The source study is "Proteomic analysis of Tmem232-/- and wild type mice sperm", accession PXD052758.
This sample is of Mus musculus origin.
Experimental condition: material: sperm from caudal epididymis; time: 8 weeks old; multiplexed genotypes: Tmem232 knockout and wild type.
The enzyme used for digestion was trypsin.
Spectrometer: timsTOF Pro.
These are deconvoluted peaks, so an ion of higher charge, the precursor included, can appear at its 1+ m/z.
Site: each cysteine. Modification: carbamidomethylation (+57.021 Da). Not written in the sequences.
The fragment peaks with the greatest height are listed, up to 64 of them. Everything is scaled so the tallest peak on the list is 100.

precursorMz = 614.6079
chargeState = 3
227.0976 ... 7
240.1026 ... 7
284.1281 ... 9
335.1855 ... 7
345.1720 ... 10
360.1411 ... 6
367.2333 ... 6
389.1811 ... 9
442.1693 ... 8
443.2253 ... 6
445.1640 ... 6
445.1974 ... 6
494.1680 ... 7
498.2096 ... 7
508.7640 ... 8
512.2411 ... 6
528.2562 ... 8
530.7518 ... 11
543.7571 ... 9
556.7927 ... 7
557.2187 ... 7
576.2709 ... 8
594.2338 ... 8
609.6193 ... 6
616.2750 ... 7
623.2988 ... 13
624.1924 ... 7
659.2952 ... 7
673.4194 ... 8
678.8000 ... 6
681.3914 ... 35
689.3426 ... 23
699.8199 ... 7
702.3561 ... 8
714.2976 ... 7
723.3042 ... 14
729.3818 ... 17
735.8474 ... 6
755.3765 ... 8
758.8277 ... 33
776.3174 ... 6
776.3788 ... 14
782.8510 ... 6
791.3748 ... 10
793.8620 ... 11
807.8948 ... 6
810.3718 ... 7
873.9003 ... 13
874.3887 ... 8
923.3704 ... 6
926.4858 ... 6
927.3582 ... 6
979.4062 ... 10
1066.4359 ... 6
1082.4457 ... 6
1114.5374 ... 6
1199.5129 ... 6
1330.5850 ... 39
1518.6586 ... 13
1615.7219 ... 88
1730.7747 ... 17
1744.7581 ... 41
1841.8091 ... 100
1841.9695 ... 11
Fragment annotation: none
Peptide: not identified